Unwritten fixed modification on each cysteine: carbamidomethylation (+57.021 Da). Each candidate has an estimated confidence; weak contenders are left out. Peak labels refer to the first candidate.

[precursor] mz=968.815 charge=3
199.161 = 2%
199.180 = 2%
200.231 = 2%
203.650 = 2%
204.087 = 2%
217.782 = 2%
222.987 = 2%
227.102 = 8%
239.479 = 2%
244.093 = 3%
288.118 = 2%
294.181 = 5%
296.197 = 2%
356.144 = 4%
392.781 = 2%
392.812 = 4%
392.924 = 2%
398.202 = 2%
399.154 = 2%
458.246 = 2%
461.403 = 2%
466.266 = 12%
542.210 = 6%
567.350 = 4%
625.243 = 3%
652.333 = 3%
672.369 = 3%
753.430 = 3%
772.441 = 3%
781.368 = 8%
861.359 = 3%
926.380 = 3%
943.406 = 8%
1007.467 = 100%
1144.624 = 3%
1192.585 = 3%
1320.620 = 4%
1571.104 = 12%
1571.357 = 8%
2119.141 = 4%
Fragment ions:
- 227.10: PE internal
- 244.09: NE internal
- 288.12: ADT internal
- 294.18: y2
- 296.20: b3-18
- 356.14: PEE internal
- 398.20: PTQA internal
- 466.27: y4
- 542.21: PEEAD internal
- 567.35: b6-18
- 652.33: y6
- 753.43: b7-18
- 781.37: y7
- 1007.47: y9
- 1320.62: y12
Shortlist: {"VLTTGLWPTQATNSNEALPEEADTAFK": "tentative"}
Observed mass: 2903.423 Da

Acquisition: This sample is of Schistosoma mansoni origin. Experimental condition: material: esophageal fragment; time: adult, 45 days after mouse infection. The digestion used trypsin.